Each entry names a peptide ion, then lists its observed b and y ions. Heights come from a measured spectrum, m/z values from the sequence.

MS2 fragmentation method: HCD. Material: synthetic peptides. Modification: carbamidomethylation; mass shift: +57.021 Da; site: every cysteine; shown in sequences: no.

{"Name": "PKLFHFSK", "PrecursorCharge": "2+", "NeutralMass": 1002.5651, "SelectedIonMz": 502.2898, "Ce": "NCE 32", "peaks": [[147.113,27,"y1"],[226.155,45,"b2"],[234.145,28,"y2"],[312.187,3,"b5(2+)"],[339.239,20,"b3"],[381.213,31,"y3"],[385.721,5,"b6(2+)"],[429.237,5,"b7(2+)"],[453.763,30,"y7(2+)"],[486.307,5,"b4"],[518.272,34,"y4"],[623.366,12,"b5"],[665.341,40,"y5"],[770.435,10,"b6"],[778.425,100,"y6"],[857.467,6,"b7"],[906.520,41,"y7"]]}

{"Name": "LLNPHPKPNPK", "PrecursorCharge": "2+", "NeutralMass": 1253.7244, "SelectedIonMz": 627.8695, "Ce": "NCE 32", "peaks": [[147.113,12,"y1"],[227.175,42,"b2"],[244.166,36,"y2"],[341.218,21,"b3"],[409.238,56,"y7(2+)"],[455.261,34,"y4"],[457.764,46,"y8(2+)"],[514.785,22,"y9(2+)"],[571.327,18,"y10(2+)"],[575.330,16,"b5"],[583.356,6,"y5"],[672.383,3,"b6"],[680.409,100,"y6"],[800.478,9,"b7"],[817.468,15,"y7"],[914.521,61,"y8"],[1011.573,23,"b9"],[1028.564,10,"y9"]]}

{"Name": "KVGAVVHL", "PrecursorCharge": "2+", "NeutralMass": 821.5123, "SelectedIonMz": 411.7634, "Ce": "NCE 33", "peaks": [[132.102,1,"y1"],[228.171,4,"b2"],[269.161,100,"y2"],[346.216,5,"b7(2+)"],[356.229,1,"b4"],[368.229,19,"y3"],[455.298,11,"b5"],[467.298,3,"y4"],[538.335,3,"y5"],[554.366,21,"b6"],[595.356,36,"y6"],[691.425,3,"b7"],[694.425,18,"y7"]]}

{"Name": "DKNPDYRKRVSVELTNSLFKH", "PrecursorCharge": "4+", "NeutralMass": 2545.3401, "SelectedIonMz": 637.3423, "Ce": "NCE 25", "peaks": [[156.077,10,"y1"],[570.252,2,"b5"],[637.841,100,"y11(2+)"],[659.706,10,"y16(3+)"]]}